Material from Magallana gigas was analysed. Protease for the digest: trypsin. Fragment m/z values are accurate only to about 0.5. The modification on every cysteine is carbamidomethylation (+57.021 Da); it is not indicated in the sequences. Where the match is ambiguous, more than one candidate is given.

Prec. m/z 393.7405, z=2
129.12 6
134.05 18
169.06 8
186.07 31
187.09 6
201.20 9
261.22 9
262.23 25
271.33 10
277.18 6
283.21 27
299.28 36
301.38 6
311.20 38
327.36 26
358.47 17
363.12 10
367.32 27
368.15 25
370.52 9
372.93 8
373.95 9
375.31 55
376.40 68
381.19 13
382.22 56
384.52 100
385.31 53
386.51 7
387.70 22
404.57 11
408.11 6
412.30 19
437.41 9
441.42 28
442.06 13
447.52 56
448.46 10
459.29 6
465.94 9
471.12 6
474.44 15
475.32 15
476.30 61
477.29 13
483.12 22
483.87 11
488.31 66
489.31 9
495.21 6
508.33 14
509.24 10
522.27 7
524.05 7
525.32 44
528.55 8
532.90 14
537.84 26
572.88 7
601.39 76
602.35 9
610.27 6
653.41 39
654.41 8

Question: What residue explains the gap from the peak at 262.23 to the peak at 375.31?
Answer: The match is leucine or isoleucine (L/I): gap 113.08, residue mass 113.08.

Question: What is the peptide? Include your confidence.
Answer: ANLLLKD
Conf.: secure
Lower-ranked matches: none close

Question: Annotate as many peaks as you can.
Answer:
134.05: y1
169.06: b2-NH3
186.07: b2
262.23: y2
299.28: b3
301.38: y5²⁺
358.47: y6²⁺
375.31: y3
384.52: precursor-H2O²⁺
412.30: b4
488.31: y4
489.31: y4 13C
508.33: b5-NH3
525.32: b5
601.39: y5
602.35: y5 13C
653.41: b6
654.41: b6 13C

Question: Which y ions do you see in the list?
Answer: y1, y2, y3, y4, y5 and y6.

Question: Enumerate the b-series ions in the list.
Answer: b2, b3, b4, b5 and b6.

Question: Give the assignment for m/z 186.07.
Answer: The identity of the m/z 186.07 peak is b2: the first 2 residues (AN), charge 1+.

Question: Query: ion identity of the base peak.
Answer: The signal at m/z 384.52 corresponds to precursor-H2O²⁺, namely the whole peptide after loss of water.